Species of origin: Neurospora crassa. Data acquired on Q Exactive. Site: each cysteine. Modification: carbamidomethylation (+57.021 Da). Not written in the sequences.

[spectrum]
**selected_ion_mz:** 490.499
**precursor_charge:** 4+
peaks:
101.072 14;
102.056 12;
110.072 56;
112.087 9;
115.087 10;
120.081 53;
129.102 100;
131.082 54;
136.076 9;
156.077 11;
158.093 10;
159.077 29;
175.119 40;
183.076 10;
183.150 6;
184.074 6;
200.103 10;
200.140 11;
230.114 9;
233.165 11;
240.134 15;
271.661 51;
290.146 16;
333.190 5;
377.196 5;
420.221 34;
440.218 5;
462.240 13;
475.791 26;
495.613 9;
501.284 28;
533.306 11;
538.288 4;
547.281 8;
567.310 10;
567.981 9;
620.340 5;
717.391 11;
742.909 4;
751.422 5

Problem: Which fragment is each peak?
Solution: 175.119 y(1), 333.190 y(3), 420.221 y(4), 533.306 y(5), 620.340 y(6), 717.391 y(7), 158.093 y(1)-NH3, 462.240 y(9)-H3PO4++, 567.310 y(11)-H3PO4++, 240.134 b(2)-H2O, 440.218 b(4)-H2O, 102.056 a(1), 110.072 Imm-H, 112.087 Imm-R-NH3

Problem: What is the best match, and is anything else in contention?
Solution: {"EKEAAAKPLHS[+79.9663]PSLSASR": "98%"}

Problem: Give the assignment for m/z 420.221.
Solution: m/z 420.221 represents y(4), namely the last 4 residues (SASR), charge 1+.

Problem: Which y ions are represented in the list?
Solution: y1, y3, y4, y5, y6 and y7.